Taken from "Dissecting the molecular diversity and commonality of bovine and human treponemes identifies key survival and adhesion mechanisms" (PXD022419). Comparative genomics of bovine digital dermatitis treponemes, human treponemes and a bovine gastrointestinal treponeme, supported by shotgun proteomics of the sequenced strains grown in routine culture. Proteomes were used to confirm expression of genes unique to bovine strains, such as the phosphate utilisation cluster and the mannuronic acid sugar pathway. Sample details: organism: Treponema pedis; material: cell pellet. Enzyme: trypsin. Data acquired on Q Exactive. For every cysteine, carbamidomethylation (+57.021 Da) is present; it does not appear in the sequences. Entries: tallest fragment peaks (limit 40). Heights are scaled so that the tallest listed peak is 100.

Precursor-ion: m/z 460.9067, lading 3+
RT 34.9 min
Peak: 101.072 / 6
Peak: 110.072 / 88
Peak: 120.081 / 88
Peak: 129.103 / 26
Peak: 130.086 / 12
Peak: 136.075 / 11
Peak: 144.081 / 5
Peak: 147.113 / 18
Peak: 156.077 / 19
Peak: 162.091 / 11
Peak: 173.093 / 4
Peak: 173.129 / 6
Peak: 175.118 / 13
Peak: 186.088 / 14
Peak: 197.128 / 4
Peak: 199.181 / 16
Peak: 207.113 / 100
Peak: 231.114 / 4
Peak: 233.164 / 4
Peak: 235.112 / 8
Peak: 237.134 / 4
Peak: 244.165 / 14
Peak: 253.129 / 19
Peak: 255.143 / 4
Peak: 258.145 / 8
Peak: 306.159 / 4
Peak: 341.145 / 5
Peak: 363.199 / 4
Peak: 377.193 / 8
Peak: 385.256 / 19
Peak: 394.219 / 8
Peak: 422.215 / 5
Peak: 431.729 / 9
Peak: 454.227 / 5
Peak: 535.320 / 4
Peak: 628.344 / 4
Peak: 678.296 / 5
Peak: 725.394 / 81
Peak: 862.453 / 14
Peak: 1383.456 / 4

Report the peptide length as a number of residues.
It has 12 residues.

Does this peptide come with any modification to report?
No, none to report.

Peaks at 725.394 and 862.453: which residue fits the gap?
Gap 137.059: histidine (H), residue mass 137.059.

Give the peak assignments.
ion	m/z
y1+ +R	175.12
y3+ +LP	385.26
y5+ +QD	628.34
y6+ +P	725.39
y6++	363.20
y7+ +H	862.45
y7++	431.73
b2+ +SF	235.11
b7++	377.19
y2-NH3+	255.14
y5-NH3++	306.16
a2+	207.11
int AN	186.09
int VH	237.13
int PQD	341.15
int ANVH	422.22
int PQDL	454.23
Imm-Q	101.07
Imm-H	110.07
Imm-F	120.08

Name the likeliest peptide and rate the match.
1. SFANVHPQDLPR - 99%

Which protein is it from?
Carbon starvation protein CstA (TPE_1676, S6A0F6, Treponema pedis), residues 219 to 230.

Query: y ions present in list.
y1, y3, y5, y6 and y7.